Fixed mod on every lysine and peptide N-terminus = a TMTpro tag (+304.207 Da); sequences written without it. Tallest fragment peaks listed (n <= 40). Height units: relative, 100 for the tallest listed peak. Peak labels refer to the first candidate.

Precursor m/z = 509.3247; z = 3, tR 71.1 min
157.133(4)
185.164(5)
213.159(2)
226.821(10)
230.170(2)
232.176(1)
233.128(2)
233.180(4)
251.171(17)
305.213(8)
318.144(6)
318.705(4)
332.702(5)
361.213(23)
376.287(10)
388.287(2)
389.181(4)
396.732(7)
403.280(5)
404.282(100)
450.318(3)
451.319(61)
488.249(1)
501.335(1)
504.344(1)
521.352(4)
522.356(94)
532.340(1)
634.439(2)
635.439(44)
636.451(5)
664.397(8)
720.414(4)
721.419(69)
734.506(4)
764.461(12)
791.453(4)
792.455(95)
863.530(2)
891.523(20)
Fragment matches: 451.319 -> y1 +K, 522.356 -> y2 +A, 635.439 -> y3 +L, 734.506 -> y4 +V, 403.280 -> y5^2 +A, 404.282 -> b1 +V, 501.335 -> b2 +P, 664.397 -> b3 +Y, 721.419 -> b4 +G, 792.455 -> b5 +A, 891.523 -> b6 +V, 504.344 -> y2-H2O, 376.287 -> a1, 764.461 -> a5, 863.530 -> a6, 185.164 -> VL-CO internal, 213.159 -> VL internal, 318.144 -> PYG internal, 389.181 -> PYGA internal, 488.249 -> PYGAV internal, 305.213 -> tag ion
Likeliest peptide: VPYGAVLAK
Assignment confidence: 0.99
Modifications: only the fixed ones; Chemical formula: C60[13C]14H122N12[15N]4O17; Mass error: -0.1 ppm; Explained intensity: 84%; Backbone bonds with an ion: 8 of 8; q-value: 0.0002; Observed mass: 1524.952 Da; Residues the ladder does not order: none

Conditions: Digested with trypsin. Instrument for these spectra: Orbitrap Fusion Lumos.